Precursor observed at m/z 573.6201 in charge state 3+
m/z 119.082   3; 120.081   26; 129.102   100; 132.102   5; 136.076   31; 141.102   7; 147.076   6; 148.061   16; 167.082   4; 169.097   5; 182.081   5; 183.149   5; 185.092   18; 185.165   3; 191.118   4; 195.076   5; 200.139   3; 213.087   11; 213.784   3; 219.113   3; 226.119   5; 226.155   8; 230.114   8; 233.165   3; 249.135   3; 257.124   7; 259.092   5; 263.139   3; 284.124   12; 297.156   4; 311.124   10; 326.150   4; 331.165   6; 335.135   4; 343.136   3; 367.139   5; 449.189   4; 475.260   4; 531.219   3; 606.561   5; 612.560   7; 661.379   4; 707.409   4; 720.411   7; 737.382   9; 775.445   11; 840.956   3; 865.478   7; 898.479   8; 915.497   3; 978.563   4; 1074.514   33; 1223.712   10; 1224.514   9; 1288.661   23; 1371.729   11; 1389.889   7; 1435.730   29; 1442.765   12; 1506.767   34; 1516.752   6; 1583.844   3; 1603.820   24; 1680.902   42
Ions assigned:
120.081	immonium F
136.076	immonium Y
148.061	y1
185.092	a2
195.076	b2-H2O
213.087	b2
284.124	b3
311.124	y2
737.382	y6
865.478	y7
978.563	y8
1288.661	y10
1371.729	y11-CH4SO
1435.730	y11
1442.765	y12-CH4SO
1506.767	y12
1603.820	y13
Assignment: DPAFYM[+15.9949]LKGKLQYE [secure, 99%]
Elemental formula: C80H119N17O23S
Precursor mass error: -0.0 ppm
Bond coverage: 9 of 13
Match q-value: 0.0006
From protein: Interleukin-21 receptor (IL21R, Q9HBE5)
Protein's organism: Homo sapiens

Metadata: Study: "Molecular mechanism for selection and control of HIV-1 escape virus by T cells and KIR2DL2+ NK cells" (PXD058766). Species listed for the study: Homo sapiens and Human immunodeficiency virus 1. Sample conditions: strain: CD4.221-C*12:02; material: B lymphoblastoid cells; treatment: HIV-1 NL4-3 PolV472A infection; genotype: virus Pol V472A mutant; time: 3 days post infection; extract: HLA class I peptides (W6/32 immunoprecipitation); fraction: even fraction pool. Protease treatment was omitted before the peptides were measured. The instrument used was Q Exactive HF.